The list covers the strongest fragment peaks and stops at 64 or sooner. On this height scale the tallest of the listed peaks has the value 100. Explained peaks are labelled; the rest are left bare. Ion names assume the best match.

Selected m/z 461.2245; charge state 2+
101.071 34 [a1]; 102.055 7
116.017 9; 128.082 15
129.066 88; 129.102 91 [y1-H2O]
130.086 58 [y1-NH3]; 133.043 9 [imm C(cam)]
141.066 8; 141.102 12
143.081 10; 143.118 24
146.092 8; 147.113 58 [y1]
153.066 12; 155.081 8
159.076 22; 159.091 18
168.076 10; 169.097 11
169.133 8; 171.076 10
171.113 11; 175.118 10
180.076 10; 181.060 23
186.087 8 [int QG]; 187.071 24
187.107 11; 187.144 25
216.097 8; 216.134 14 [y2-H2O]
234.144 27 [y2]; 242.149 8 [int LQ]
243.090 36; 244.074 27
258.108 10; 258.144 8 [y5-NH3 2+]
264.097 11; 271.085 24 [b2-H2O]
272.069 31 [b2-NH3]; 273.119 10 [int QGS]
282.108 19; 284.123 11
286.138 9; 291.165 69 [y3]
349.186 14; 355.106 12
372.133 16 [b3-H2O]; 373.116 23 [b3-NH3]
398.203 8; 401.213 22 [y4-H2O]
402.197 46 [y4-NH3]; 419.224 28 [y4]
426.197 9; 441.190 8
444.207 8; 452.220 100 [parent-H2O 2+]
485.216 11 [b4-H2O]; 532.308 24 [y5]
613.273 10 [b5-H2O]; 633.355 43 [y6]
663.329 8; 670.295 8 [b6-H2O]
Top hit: QC[Carbamidomethyl]TLQGSK
Confidence: high
Chemical formula: C36H64N12O14S; Calculated monoisotopic mass: 920.4386 Da; Precursor error: -4.5 ppm; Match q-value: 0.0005; Order not shown by the fragments: Q1-C2

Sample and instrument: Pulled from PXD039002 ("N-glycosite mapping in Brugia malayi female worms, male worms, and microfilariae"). Species: Brugia malayi. Sample details: material: microfilariae; time: microfilariae; treatment: PNGase F deglycosylation in 18O water; extract: total tryptic peptides (no enrichment). Digested with trypsin. For these measurements the instrument was Q Exactive and fragmentation was done by HCD.